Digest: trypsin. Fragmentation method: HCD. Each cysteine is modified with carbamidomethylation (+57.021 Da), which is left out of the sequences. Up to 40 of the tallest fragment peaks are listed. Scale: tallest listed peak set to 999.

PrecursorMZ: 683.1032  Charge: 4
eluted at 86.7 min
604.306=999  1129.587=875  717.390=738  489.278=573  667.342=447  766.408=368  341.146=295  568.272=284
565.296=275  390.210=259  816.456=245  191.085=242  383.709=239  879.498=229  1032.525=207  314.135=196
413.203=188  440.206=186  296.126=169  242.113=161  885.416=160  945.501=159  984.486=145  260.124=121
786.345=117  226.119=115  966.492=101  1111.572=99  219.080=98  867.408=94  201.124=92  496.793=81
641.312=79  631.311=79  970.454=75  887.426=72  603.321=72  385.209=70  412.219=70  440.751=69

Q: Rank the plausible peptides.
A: SMPQDVQVVLLSATMPSEVLDVTNR - 99%

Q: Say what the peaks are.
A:
| m/z | ion |
|---|---|
| 191.09 | a2 |
| 201.12 | internal LS |
| 219.08 | b2 |
| 226.12 | internal PQ |
| 242.11 | internal SAT-18 |
| 260.12 | internal SAT |
| 296.13 | internal PSE-18 |
| 314.14 | internal PSE |
| 341.15 | internal PQD |
| 390.21 | y3 |
| 413.20 | internal PSEV |
| 489.28 | y4 |
| 565.30 | y10^2 |
| 568.27 | internal PQDVQ |
| 604.31 | y5 |
| 641.31 | internal PSEVLD |
| 667.34 | internal PQDVQV |
| 717.39 | y6 |
| 786.35 | b7 |
| 816.46 | y7 |
| 867.41 | b8-18 |
| 885.42 | b8 |
| 945.50 | y8 |
| 984.49 | b9 |
| 1032.53 | y9 |
| 1111.57 | y10-18 |
| 1129.59 | y10 |

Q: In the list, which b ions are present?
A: b2, b7, b8 and b9.

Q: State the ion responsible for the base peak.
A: The ion observed at m/z 604.306 is y5. It represents the last 5 residues (DVTNR), charge 1+.